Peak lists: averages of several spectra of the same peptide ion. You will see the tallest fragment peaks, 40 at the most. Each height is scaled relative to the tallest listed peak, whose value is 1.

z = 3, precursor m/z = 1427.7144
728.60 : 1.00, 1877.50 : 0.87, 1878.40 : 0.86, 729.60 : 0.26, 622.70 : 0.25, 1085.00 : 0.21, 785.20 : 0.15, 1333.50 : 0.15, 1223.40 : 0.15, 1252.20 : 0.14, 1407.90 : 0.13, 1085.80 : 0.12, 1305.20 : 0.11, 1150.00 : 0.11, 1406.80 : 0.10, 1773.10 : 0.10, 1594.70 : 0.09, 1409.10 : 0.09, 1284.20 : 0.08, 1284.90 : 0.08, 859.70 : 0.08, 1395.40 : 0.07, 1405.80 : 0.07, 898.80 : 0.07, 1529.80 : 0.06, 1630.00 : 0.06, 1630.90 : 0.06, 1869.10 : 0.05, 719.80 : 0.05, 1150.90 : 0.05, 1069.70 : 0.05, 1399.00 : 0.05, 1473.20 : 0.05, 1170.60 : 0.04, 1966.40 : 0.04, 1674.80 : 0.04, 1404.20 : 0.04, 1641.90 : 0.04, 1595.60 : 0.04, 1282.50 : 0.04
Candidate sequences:
1) VIDTVPLGEVAEDMFGYFEPLYQVIPDMPRPPETFLR (good, 90%)
Modified residues: none | Elemental formula: C199H298N44O57S2 | Theoretical neutral mass: 4280.1214 Da | Matched intensity: 57% | Bonds covered: 14 of 36 | Taxon: Rattus norvegicus
Matched peaks: y10^2 at 622.70 | y12^2 at 728.60 | y13^2 at 785.20 | y7 at 859.70 | y15^2 at 898.80 | y18^2 at 1085.00 | y19^2 at 1150.00 | y20^2 at 1223.40 | y32^3 at 1252.20 | y22^2 at 1333.50 | y23^2 at 1406.80 | y25^2 at 1529.80 | y26^2 at 1594.70 | y27^2 at 1630.00 | y32^2 at 1877.50

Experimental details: Sample: Rattus norvegicus. The fragmentation method was CID. Fragments were measured at unit resolution, so match them within 0.5 m/z.